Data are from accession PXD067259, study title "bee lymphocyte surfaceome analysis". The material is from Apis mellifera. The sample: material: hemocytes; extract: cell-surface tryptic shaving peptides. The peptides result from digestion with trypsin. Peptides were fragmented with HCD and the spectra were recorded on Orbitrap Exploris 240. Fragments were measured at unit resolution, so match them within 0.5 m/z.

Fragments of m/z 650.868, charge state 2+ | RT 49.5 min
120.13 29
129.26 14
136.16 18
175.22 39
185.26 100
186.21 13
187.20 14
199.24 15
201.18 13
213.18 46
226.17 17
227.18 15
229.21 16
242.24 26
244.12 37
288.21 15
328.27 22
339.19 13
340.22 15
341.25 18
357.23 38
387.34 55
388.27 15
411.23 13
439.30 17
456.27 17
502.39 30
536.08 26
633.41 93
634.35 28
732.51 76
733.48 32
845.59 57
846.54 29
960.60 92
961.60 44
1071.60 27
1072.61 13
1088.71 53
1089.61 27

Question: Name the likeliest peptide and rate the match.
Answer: VLQDLVMDVLR
How sure: firm, 99%

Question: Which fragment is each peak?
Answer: y1 175.22, a2 185.26, b2 213.18, y2 288.21, b3 341.25, y3 387.34, y3 M+1 388.27, b4-NH3 439.30, b4 456.27, y4 502.39, y9-H2O^2+ 536.08, y5 633.41, y5 M+1 634.35, y6 732.51, y6 M+1 733.48, y7 845.59, y7 M+1 846.54, y8 960.60, y8 M+1 961.60, y9-NH3 1071.60, y9-NH3 M+1 1072.61, y9 1088.71, y9 M+1 1089.61

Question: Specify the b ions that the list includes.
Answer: b2, b3 and b4.

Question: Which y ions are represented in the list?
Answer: y1, y2, y3, y4, y5, y6, y7, y8 and y9.